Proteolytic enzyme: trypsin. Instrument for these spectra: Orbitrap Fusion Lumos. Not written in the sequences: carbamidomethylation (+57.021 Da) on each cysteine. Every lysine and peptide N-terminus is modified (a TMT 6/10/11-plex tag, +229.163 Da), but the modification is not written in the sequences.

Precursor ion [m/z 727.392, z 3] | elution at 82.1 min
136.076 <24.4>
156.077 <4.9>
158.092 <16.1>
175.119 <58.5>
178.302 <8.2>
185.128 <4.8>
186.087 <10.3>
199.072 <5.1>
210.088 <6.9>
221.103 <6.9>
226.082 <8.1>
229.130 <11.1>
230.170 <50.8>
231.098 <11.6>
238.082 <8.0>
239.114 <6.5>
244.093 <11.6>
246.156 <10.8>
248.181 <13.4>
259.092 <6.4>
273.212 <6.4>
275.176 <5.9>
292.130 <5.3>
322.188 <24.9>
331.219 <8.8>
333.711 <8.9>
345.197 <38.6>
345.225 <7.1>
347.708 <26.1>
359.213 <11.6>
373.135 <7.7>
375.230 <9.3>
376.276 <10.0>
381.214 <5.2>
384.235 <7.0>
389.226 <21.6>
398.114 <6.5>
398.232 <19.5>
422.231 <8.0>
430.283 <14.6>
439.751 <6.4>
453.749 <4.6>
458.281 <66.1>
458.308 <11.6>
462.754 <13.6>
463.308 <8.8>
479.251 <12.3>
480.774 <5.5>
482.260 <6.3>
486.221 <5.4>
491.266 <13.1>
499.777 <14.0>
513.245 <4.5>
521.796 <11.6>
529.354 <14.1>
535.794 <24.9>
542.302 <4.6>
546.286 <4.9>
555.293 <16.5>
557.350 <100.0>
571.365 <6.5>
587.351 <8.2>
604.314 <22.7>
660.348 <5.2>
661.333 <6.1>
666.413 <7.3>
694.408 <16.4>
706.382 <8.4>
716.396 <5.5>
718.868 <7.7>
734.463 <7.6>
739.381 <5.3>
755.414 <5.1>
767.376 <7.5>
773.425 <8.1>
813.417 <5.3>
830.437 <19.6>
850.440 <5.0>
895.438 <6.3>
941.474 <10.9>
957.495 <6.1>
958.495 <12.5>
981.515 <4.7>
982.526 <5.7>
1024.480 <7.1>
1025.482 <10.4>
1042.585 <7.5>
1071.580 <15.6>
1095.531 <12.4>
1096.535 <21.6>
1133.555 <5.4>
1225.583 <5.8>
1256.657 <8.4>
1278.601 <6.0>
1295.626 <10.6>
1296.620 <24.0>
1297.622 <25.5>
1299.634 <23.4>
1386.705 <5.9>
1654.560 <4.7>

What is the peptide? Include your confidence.
DLVHTEGQLQNEEIVAR - almost certain, 99%

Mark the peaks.
b3: 557.350
b2: 458.281
y1: 175.119
tag ion: 230.170
b1: 345.197
b4++: 347.708
b5-H2O++: 389.226
y7: 830.437
b5++: 398.232
b8++: 555.293
b4: 694.408
y1-NH3: 158.092
y9: 1071.580
a2: 430.283
a3: 529.354
b6++: 462.754
b7++: 491.266
y8: 958.495
internal TE: 231.098
y4: 458.308
internal NE: 244.093
y2-NH3: 229.130
y8-NH3: 941.474
y2: 246.156
internal GQ: 186.087
y11: 1256.657
y5: 587.351
internal NE-H2O: 226.082
internal NEE: 373.135
a4: 666.413
y3: 345.225
internal HT-H2O: 221.103
internal HT: 239.114
internal EE: 259.092
b7-H2O++: 482.260
b7 iso1: 982.526
y6: 716.396
internal NEEI: 486.221
y7-NH3: 813.417
b8-H2O++: 546.286
b7: 981.515
b6-H2O++: 453.749

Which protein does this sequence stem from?
Intraflagellar transport protein 25 homolog (Ift25, Q9D6H2), residues 92 to 108.

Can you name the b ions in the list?
b1, b2, b3, b4, b5, b6, b7 and b8.